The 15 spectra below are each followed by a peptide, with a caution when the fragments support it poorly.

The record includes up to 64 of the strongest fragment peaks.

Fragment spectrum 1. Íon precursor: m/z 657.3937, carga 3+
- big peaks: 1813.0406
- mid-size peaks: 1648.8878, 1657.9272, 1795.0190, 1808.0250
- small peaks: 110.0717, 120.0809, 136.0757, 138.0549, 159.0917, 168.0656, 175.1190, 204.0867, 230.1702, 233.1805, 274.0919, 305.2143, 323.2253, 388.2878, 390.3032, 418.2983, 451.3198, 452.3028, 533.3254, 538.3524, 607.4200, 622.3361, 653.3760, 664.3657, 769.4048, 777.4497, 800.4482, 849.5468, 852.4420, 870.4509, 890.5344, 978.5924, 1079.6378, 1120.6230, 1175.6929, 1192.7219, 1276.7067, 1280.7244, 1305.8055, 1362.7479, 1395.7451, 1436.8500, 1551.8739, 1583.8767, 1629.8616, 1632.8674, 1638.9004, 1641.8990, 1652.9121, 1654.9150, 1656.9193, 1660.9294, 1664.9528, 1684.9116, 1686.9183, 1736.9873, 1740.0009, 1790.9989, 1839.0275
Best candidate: [TMTpro]-LDMILTELEK[TMTpro]R at M+1
How sure: almost certain
Backbone bonds with an ion: 9 of 10; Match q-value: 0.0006; Protein match: 5-phosphohydroxy-L-lysine phospho-lyase (LOC103068075, A0A9F3QSN5); Residues: 429-439
Fragment annotation: 175.1190 = y1; 305.2143 = intact tag; 390.3032 = a1; 418.2983 = b1; 533.3254 = b2; 607.4200 = y2; 664.3657 = b3; 777.4497 = b4; 849.5468 = y4; 890.5344 = b5; 978.5924 = y5; 1079.6378 = y6; 1120.6230 = b7; 1175.6929 = y7-NH3; 1192.7219 = y7; 1305.8055 = y8; 1362.7479 = b9; 1436.8500 = y9; 1551.8739 = y10

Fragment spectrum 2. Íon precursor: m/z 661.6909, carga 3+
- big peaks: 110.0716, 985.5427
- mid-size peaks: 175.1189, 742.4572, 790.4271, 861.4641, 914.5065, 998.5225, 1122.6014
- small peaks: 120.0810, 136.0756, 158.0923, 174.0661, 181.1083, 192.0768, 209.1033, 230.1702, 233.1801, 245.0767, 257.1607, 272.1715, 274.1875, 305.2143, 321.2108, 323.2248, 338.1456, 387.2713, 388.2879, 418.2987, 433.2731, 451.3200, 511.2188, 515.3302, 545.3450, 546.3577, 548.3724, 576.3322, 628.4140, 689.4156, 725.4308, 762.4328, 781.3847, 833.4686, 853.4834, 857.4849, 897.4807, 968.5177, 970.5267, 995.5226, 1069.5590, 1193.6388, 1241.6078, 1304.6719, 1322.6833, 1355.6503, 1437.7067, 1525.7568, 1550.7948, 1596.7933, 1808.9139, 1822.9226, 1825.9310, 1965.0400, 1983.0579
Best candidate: [TMTpro]-QLDQ[Deamidated]AHAGDNLGALVR
How sure: almost certain
Precursor error: +0.1 ppm; Backbone bonds with an ion: 15 of 15; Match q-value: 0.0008; Protein match: Elongation factor Tu (TUFM, A0A9F2NV72); Residues: 320-335
Fragment annotation: 110.0716 = immonium H; 158.0923 = y1-NH3; 175.1189 = y1; 181.1083 = internal AH-CO; 209.1033 = internal AH; 245.0767 = internal DQ[Deamidated]; 257.1607 = y2-NH3; 274.1875 = y2; 305.2143 = intact tag; 338.1456 = internal Q[Deamidated]AH; 387.2713 = y3; 433.2731 = b1; 515.3302 = y5; 546.3577 = b2; 628.4140 = y6; 725.4308 = y7-NH3; 742.4572 = y7; 762.4328 = a4; 790.4271 = b4; 833.4686 = a5; 857.4849 = y8; 861.4641 = b5; 897.4807 = y9-NH3; 914.5065 = y9; 968.5177 = y10-NH3; 970.5267 = a6; 985.5427 = y10; 998.5225 = b6; 1069.5590 = b7; 1122.6014 = y11; 1193.6388 = y12; 1241.6078 = b9; 1304.6719 = y13-H2O; 1322.6833 = y13; 1355.6503 = b10; 1437.7067 = y14; 1525.7568 = b12; 1550.7948 = y15; 1596.7933 = b13; 1983.0579 = prec

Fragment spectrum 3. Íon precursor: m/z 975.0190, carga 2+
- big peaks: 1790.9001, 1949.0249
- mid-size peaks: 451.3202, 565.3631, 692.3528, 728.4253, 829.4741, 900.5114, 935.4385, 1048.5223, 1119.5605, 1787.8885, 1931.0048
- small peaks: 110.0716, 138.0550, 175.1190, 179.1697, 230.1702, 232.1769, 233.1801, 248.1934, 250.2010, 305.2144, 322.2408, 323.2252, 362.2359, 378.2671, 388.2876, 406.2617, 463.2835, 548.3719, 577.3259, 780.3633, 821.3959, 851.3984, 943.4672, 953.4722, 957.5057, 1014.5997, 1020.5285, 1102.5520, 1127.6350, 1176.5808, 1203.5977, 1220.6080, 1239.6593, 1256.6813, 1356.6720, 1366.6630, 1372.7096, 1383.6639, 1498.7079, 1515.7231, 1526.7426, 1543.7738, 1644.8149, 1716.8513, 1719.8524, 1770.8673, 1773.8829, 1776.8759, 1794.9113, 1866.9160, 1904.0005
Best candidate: [TMTpro]-TGNDENIATYNK[TMTpro] at M+1
How sure: almost certain
Backbone bonds with an ion: 11 of 11; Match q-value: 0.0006; Protein match: OX-2 membrane glycoprotein isoform X1 (CD200, A0A9F2KVX9); Residues: 69-80
Fragment annotation: 305.2144 = intact tag; 378.2671 = a1; 406.2617 = b1; 451.3202 = y1; 463.2835 = b2; 565.3631 = y2; 577.3259 = b3; 692.3528 = b4; 728.4253 = y3; 821.3959 = b5; 829.4741 = y4; 900.5114 = y5; 935.4385 = b6; 1020.5285 = a7; 1048.5223 = b7; 1119.5605 = b8; 1127.6350 = y7; 1220.6080 = b9; 1239.6593 = y8-NH3; 1256.6813 = y8; 1383.6639 = b10

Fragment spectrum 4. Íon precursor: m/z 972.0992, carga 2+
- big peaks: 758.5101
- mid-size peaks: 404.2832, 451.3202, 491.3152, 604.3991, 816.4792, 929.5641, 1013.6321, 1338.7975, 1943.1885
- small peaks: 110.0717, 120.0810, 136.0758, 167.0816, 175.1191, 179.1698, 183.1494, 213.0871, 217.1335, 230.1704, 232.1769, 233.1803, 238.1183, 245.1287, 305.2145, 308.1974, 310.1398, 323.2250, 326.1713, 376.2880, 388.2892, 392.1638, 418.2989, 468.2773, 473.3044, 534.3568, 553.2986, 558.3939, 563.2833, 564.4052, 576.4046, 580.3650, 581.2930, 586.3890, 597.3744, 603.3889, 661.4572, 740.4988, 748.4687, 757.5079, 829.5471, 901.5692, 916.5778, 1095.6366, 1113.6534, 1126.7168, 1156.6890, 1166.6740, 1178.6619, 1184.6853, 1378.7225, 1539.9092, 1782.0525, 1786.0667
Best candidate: [TMTpro]-VSIPDLPSAPPLK[TMTpro] at M+1
How sure: almost certain
Backbone bonds with an ion: 11 of 12; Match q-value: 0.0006; Protein match: PDZ and LIM domain protein 7 (PDLIM7, A0A9F2N545); Residues: 156-168
Fragment annotation: 213.0871 = internal PD; 305.2145 = intact tag; 308.1974 = internal PPL; 326.1713 = internal IPD; 376.2880 = a1; 404.2832 = b1; 451.3202 = y1; 473.3044 = b2-H2O; 491.3152 = b2; 564.4052 = y2; 576.4046 = a3; 581.2930 = internal PDLPSA; 586.3890 = b3-H2O; 604.3991 = b3; 661.4572 = y3; 740.4988 = y4-H2O; 758.5101 = y4; 816.4792 = b5; 829.5471 = y5; 901.5692 = a6; 916.5778 = y6; 929.5641 = b6; 1013.6321 = y7; 1095.6366 = b8-H2O; 1113.6534 = b8; 1126.7168 = y8; 1156.6890 = a9; 1166.6740 = b9-H2O; 1184.6853 = b9; 1338.7975 = y10

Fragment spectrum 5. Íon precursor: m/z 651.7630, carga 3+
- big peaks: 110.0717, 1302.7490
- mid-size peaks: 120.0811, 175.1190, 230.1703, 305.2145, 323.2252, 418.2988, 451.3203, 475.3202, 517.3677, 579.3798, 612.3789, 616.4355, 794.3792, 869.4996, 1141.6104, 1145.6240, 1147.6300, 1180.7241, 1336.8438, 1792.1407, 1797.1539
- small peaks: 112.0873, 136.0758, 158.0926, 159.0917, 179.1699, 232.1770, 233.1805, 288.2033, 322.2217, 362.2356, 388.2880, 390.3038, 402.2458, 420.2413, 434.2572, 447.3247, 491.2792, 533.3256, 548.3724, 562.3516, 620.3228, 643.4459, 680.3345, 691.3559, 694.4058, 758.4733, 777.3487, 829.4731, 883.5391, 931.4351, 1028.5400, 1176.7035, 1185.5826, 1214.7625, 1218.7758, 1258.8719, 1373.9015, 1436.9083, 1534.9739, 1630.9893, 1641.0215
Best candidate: [TMTpro]-IVVPLK[TMTpro]DQK[TMTpro] at M+1
How sure: almost certain
Backbone bonds with an ion: 6 of 8; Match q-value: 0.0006; Protein match: Titin (TTN, A0A9F5I8Y1); Residues: 11934-11942
Fragment annotation: 305.2145 = intact tag; 390.3038 = a1; 418.2988 = b1; 451.3203 = y1; 517.3677 = b2; 562.3516 = y2-NH3; 579.3798 = y2; 616.4355 = b3; 643.4459 = internal PLK[TMTpro]; 694.4058 = y3; 758.4733 = internal PLK[TMTpro]D; 1258.8719 = b6; 1336.8438 = y6; 1373.9015 = b7; 1534.9739 = y8

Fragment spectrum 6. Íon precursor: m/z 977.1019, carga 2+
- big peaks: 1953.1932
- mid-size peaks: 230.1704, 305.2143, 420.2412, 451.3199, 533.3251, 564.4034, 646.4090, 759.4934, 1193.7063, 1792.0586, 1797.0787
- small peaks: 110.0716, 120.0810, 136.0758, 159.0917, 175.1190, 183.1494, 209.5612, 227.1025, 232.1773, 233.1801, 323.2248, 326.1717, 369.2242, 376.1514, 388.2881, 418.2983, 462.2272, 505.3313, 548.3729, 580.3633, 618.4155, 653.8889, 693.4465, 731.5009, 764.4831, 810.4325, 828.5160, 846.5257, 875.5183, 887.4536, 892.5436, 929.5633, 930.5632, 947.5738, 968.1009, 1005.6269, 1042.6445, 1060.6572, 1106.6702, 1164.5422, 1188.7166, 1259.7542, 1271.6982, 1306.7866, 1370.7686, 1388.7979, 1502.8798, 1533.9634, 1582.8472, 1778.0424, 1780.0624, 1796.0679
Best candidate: [TMTpro]-DLLISTLQAELK[TMTpro] at M+1
How sure: almost certain
Backbone bonds with an ion: 11 of 11; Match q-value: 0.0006; Protein match: Golgin subfamily B member 1 isoform X1 (GOLGB1, A0A9F5IZS5); Residues: 1008-1019
Fragment annotation: 305.2143 = intact tag; 420.2412 = b1; 451.3199 = y1; 505.3313 = a2; 533.3251 = b2; 564.4034 = y2; 618.4155 = a3; 646.4090 = b3; 693.4465 = y3; 731.5009 = a4; 759.4934 = b4; 764.4831 = y4; 828.5160 = b5-H2O; 846.5257 = b5; 875.5183 = y5-NH3; 892.5436 = y5; 929.5633 = b6-H2O; 930.5632 = b6-H2O M+1; 947.5738 = b6; 1005.6269 = y6; 1042.6445 = b7-H2O; 1060.6572 = b7; 1106.6702 = y7; 1188.7166 = b8; 1193.7063 = y8; 1259.7542 = b9; 1306.7866 = y9; 1388.7979 = b10

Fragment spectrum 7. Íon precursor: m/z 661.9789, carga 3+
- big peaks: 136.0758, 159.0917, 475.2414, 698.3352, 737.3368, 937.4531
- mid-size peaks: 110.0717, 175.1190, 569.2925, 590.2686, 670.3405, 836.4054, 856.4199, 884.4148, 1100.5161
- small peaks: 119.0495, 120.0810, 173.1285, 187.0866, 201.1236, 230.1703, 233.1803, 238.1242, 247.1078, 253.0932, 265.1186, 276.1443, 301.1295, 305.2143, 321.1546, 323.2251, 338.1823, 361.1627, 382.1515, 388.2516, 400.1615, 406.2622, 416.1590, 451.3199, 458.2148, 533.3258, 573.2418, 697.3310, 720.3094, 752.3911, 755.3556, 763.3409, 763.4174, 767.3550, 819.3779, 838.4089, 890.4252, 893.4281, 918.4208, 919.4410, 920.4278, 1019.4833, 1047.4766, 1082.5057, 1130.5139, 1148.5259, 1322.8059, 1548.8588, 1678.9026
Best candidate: [TMTpro]-TM[Dioxidation]EWYTVFDHYR
How sure: highly likely
Precursor error: -0.4 ppm; Backbone bonds with an ion: 11 of 11; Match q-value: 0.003; Protein match: Myosin-binding protein C, cardiac-type (LOC103059827, A0A9F2QZM3); Residues: 421-432
Fragment annotation: 110.0717 = immonium H; 120.0810 = immonium F; 136.0758 = immonium Y; 159.0917 = immonium W; 173.1285 = internal TV-CO; 175.1190 = y1; 201.1236 = internal TV; 238.1242 = y3 2+; 247.1078 = internal YT-H2O; 253.0932 = internal DH; 265.1186 = internal YT; 301.1295 = internal HY; 305.2143 = intact tag; 321.1546 = y2-NH3; 338.1823 = y2; 400.1615 = internal FDH; 406.2622 = b1; 416.1590 = internal DHY; 458.2148 = y3-NH3; 475.2414 = y3; 569.2925 = b2; 573.2418 = y4-NH3; 590.2686 = y4; 670.3405 = a3; 698.3352 = b3; 720.3094 = y5-NH3; 737.3368 = y5; 819.3779 = y6-NH3; 836.4054 = y6; 856.4199 = a4; 884.4148 = b4; 919.4410 = y7-H2O; 920.4278 = y7-NH3; 937.4531 = y7; 1019.4833 = a5; 1047.4766 = b5; 1082.5057 = y8-H2O; 1100.5161 = y8; 1130.5139 = b6-H2O; 1148.5259 = b6

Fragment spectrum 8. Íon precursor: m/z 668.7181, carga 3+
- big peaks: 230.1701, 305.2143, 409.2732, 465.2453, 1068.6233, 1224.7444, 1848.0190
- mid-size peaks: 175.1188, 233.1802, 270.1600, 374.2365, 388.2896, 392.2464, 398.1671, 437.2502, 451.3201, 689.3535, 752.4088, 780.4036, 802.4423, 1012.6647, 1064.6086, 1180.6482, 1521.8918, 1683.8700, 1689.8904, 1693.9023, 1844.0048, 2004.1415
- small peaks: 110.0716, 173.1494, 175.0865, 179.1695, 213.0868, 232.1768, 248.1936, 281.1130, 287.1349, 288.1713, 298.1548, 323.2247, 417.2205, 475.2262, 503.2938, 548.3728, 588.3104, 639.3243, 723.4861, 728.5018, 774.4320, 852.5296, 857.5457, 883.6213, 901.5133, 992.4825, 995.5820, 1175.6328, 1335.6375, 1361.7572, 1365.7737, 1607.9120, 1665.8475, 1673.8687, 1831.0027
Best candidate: [TMTpro]-C[Carbamidomethyl]W[Oxidation]IPDEK[TMTpro]K[TMTpro]
How sure: more likely than not
Fragment annotation: 305.2143 = intact tag; 437.2502 = a1; 451.3201 = y1; 465.2453 = b1; 639.3243 = a2; 752.4088 = a3; 774.4320 = internal PDEK[TMTpro]; 780.4036 = b3; 883.6213 = y2; 992.4825 = b5; 1012.6647 = y3; 1224.7444 = y5; 1521.8918 = y7-H2O; 2004.1415 = prec

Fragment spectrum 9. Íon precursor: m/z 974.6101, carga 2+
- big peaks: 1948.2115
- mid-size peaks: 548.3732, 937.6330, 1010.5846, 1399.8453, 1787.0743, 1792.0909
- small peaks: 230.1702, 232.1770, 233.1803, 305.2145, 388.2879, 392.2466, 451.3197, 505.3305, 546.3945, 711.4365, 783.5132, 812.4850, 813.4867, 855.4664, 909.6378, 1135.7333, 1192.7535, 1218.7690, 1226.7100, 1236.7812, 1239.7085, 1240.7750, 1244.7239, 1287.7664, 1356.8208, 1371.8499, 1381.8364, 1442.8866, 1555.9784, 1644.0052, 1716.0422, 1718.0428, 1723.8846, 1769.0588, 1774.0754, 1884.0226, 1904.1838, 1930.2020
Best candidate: [TMTpro]-SLK[TMTpro]PTTYPK[TMTpro] at M+1
How sure: almost certain
Backbone bonds with an ion: 7 of 8; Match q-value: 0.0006; Protein match: DnaJ homolog subfamily B member 6 isoform X1 (DNAJB6, A0A9F2PLN2); Residues: 261-269
Fragment annotation: 305.2145 = intact tag; 392.2466 = b1; 451.3197 = y1; 505.3305 = b2; 548.3732 = y2; 711.4365 = y3; 812.4850 = y4; 813.4867 = y4 M+1; 909.6378 = a3; 937.6330 = b3; 1010.5846 = y6; 1135.7333 = b5; 1218.7690 = b6-H2O; 1236.7812 = b6; 1371.8499 = a7; 1381.8364 = b7-H2O; 1399.8453 = b7; 1442.8866 = y7; 1555.9784 = y8

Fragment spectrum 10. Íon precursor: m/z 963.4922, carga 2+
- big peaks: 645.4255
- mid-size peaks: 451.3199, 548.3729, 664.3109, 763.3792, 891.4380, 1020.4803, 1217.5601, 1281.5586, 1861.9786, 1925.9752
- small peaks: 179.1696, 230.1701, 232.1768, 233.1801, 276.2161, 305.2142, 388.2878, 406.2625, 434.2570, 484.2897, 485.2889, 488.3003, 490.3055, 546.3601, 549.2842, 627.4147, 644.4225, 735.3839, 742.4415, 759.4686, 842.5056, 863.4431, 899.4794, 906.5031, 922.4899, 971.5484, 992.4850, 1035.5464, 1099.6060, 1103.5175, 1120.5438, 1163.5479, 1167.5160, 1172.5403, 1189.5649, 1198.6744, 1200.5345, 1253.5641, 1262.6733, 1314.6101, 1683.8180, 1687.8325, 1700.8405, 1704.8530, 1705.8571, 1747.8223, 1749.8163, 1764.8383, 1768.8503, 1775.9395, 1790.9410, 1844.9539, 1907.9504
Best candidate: [TMTpro]-EDDVQQ[Deamidated]M[Oxidation]NPPK[TMTpro]
How sure: almost certain
Precursor error: +0.1 ppm; Backbone bonds with an ion: 10 of 10; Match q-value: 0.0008; Protein match: Myosin heavy chain, cardiac muscle isoform isoform X3 (LOC103050634, A0A9F2QWV4); Residues: 160-170
Fragment annotation: 305.2142 = intact tag; 406.2625 = a1; 434.2570 = b1; 451.3199 = y1; 548.3729 = y2; 549.2842 = b2; 627.4147 = y3-H2O; 645.4255 = y3; 664.3109 = b3; 735.3839 = a4; 742.4415 = y4-NH3; 759.4686 = y4; 763.3792 = b4; 842.5056 = y5-CH4SO; 863.4431 = a5; 891.4380 = b5; 906.5031 = y5; 971.5484 = y6-CH4SO; 992.4850 = a6; 1020.4803 = b6; 1035.5464 = y6; 1099.6060 = y7-CH4SO; 1103.5175 = b7-CH4SO; 1167.5160 = b7; 1198.6744 = y8-CH4SO; 1217.5601 = b8-CH4SO; 1253.5641 = a8; 1262.6733 = y8; 1281.5586 = b8; 1314.6101 = b9-CH4SO; 1925.9752 = prec

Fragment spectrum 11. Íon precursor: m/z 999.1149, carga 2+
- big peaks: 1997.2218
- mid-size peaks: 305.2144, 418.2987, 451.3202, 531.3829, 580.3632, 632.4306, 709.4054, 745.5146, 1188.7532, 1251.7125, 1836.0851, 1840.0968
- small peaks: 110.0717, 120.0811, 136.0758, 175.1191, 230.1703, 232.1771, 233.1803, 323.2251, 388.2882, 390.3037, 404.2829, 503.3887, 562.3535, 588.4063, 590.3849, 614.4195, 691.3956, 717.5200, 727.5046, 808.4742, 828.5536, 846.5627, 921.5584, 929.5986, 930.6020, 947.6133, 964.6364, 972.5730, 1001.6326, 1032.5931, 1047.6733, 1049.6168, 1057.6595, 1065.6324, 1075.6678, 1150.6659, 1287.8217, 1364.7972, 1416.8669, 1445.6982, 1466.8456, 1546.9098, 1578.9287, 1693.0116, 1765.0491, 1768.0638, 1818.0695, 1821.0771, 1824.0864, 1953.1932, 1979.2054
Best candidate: [TMTpro]-LLTLTTQLVEEK[TMTpro] at M+1
How sure: almost certain
Backbone bonds with an ion: 11 of 11; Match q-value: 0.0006; Protein match: Small ribosomal subunit protein mS27 (MRPS27, A0A9F2KVJ3); Residues: 344-355
Fragment annotation: 305.2144 = intact tag; 390.3037 = a1; 418.2987 = b1; 451.3202 = y1; 503.3887 = a2; 531.3829 = b2; 562.3535 = y2-H2O; 580.3632 = y2; 614.4195 = b3-H2O; 632.4306 = b3; 691.3956 = y3-H2O; 709.4054 = y3; 717.5200 = a4; 727.5046 = b4-H2O; 745.5146 = b4; 808.4742 = y4; 828.5536 = b5-H2O; 846.5627 = b5; 921.5584 = y5; 929.5986 = b6-H2O; 930.6020 = b6-H2O M+1; 947.6133 = b6; 1032.5931 = y6-NH3; 1047.6733 = a7; 1049.6168 = y6; 1057.6595 = b7-H2O; 1075.6678 = b7; 1150.6659 = y7; 1188.7532 = b8; 1251.7125 = y8; 1287.8217 = b9; 1364.7972 = y9; 1416.8669 = b10; 1578.9287 = y11

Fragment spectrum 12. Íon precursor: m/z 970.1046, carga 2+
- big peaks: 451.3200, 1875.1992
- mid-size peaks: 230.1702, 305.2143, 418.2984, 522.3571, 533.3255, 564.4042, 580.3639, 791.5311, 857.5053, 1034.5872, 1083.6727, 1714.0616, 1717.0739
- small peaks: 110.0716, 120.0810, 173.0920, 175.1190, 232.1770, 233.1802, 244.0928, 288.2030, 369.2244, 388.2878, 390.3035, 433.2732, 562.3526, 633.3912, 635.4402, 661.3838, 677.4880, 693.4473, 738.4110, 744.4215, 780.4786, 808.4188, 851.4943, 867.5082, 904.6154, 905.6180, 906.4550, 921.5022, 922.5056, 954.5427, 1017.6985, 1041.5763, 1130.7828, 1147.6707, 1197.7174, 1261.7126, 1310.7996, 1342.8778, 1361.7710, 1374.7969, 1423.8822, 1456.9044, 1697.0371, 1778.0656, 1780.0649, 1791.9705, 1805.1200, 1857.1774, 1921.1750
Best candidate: [TMTpro]-IDQM[Oxidation]LLINLLK[TMTpro] at M+1
How sure: almost certain
Backbone bonds with an ion: 10 of 10; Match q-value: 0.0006; Protein match: FAST kinase domain-containing protein 4 (TBRG4, A0A9F2R0V3); Residues: 136-146
Fragment annotation: 305.2143 = intact tag; 390.3035 = a1; 418.2984 = b1; 451.3200 = y1; 533.3255 = b2; 564.4042 = y2; 633.3912 = a3; 661.3838 = b3; 677.4880 = y3; 744.4215 = b4-CH4SO; 791.5311 = y4; 808.4188 = b4; 857.5053 = b5-CH4SO; 904.6154 = y5; 905.6180 = y5 M+1; 921.5022 = b5; 922.5056 = b5 M+1; 1017.6985 = y6; 1034.5872 = b6; 1083.6727 = b7-CH4SO; 1130.7828 = y7; 1147.6707 = b7; 1197.7174 = b8-CH4SO; 1261.7126 = b8; 1310.7996 = b9-CH4SO; 1374.7969 = b9; 1423.8822 = b10-CH4SO; 1456.9044 = y10-CH4SO

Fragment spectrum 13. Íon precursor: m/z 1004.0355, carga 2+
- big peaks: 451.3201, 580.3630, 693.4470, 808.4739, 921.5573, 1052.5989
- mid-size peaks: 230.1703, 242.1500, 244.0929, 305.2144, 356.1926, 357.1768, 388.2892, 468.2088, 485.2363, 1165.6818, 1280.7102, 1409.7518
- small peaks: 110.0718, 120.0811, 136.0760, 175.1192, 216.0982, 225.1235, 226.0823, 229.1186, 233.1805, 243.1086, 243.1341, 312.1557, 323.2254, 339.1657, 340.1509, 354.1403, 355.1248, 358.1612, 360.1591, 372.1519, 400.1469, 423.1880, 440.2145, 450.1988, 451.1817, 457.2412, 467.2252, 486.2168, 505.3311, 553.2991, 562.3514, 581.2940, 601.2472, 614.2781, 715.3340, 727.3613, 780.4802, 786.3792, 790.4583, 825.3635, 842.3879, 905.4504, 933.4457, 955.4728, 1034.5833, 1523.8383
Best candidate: LQNELEDIMIDLEK[TMTpro]
How sure: almost certain
Precursor error: -0.1 ppm; Backbone bonds with an ion: 12 of 13; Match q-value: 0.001; Protein match: Myosin heavy chain, cardiac muscle isoform isoform X3 (LOC103050634, A0A9F2QWV4); Residues: 1511-1524
Fragment annotation: 216.0982 = internal NE-CO; 225.1235 = b2-NH3; 226.0823 = internal NE-H2O; 229.1186 = internal DI; 242.1500 = b2; 243.1086 = internal QN; 243.1341 = internal EL; 244.0929 = internal NE; 305.2144 = intact tag; 339.1657 = b3-NH3; 340.1509 = internal LED-H2O; 354.1403 = internal QNE-H2O; 356.1926 = b3; 357.1768 = internal NEL; 358.1612 = internal LED; 360.1591 = internal DIM; 372.1519 = internal QNE; 451.3201 = y1; 457.2412 = a4; 467.2252 = b4-H2O; 468.2088 = b4-NH3; 485.2363 = b4; 486.2168 = internal NELE; 562.3514 = y2-H2O; 580.3630 = y2; 581.2940 = b5-NH3; 693.4470 = y3; 727.3613 = b6; 790.4583 = y4-H2O; 808.4739 = y4; 825.3635 = b7-NH3; 842.3879 = b7; 921.5573 = y5; 955.4728 = b8; 1034.5833 = y6-H2O; 1052.5989 = y6; 1165.6818 = y7; 1280.7102 = y8; 1409.7518 = y9

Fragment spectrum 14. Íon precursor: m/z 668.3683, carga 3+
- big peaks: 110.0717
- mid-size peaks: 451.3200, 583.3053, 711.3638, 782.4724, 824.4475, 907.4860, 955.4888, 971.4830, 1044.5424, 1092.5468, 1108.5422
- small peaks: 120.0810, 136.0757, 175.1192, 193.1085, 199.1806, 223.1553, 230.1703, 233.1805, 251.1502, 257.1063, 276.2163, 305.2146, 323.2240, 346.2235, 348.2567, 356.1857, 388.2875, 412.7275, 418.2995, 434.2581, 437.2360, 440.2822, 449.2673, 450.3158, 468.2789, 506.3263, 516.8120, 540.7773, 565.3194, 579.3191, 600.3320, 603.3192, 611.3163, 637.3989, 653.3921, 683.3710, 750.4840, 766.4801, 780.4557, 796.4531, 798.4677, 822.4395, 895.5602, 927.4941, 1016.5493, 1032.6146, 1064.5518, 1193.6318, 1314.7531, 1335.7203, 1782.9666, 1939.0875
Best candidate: [TMTpro]-YDQLM[Oxidation]HLLW[Dioxidation]K[TMTpro]
How sure: about even
Fragment annotation: 110.0717 = immonium H; 136.0757 = immonium Y; 223.1553 = internal HL-CO; 251.1502 = internal HL; 305.2146 = intact tag; 440.2822 = a1; 451.3200 = y1; 468.2789 = b1; 516.8120 = y5 2+; 583.3053 = b2; 611.3163 = b7 2+; 683.3710 = a3; 711.3638 = b3; 782.4724 = y3; 796.4531 = a4; 824.4475 = b4; 895.5602 = y4; 907.4860 = b5-CH4SO; 971.4830 = b5; 1032.6146 = y5; 1044.5424 = b6-CH4SO; 1108.5422 = b6

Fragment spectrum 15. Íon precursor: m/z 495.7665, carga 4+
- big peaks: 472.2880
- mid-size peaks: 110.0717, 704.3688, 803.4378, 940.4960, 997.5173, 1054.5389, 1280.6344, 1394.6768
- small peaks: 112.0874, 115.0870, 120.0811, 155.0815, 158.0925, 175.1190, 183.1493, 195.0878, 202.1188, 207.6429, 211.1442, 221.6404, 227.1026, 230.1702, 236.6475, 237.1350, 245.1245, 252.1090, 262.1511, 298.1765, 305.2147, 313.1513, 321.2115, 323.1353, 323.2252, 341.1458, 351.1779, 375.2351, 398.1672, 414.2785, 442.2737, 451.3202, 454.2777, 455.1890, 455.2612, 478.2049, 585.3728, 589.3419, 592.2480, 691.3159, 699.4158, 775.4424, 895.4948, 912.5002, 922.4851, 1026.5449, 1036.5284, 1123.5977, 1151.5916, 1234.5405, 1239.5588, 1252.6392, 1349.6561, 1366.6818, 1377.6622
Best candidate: [TMTpro]-HFDVHGGPENIPISR at M+1
How sure: almost certain
Backbone bonds with an ion: 14 of 14; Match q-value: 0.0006; Protein match: Uncharacterized protein LOC103053807 (LOC103053807, A0A9F2RAW8); Residues: 95-109
Fragment annotation: 110.0717 = immonium H; 112.0874 = immonium R-NH3; 120.0811 = immonium F; 155.0815 = internal GP; 158.0925 = y1-NH3; 175.1190 = y1; 183.1493 = internal IP-CO; 195.0878 = internal HG; 211.1442 = internal IP; 221.6404 = b1 2+; 227.1026 = internal PE; 236.6475 = y4 2+; 237.1350 = internal VH; 245.1245 = y2-NH3; 252.1090 = internal HGG; 262.1511 = y2; 298.1765 = internal PIS; 305.2147 = intact tag; 323.1353 = internal PEN-H2O; 341.1458 = internal PEN; 351.1779 = internal VHGG; 375.2351 = y3; 398.1672 = internal GPEN; 414.2785 = a1; 442.2737 = b1; 454.2777 = y4-H2O; 455.2612 = y4-NH3; 472.2880 = y4; 585.3728 = y5; 589.3419 = b2; 699.4158 = y6; 704.3688 = b3; 775.4424 = a4; 803.4378 = b4; 912.5002 = a5; 922.4851 = b5-H2O; 940.4960 = b5; 997.5173 = b6; 1026.5449 = a7; 1036.5284 = b7-H2O; 1054.5389 = b7; 1123.5977 = a8; 1151.5916 = b8; 1252.6392 = a9; 1280.6344 = b9; 1366.6818 = a10; 1377.6622 = b10-NH3; 1394.6768 = b10

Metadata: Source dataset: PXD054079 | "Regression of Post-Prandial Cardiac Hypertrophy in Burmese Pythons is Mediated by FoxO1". The biological source of the sample is Python bivittatus. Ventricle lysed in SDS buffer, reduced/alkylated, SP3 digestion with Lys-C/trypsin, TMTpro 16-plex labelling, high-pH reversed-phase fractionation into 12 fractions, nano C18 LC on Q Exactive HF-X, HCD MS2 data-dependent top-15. The digestion used trypsin. Instrument = Q Exactive HF-X. Note that fragments of known charge are reported as if singly charged.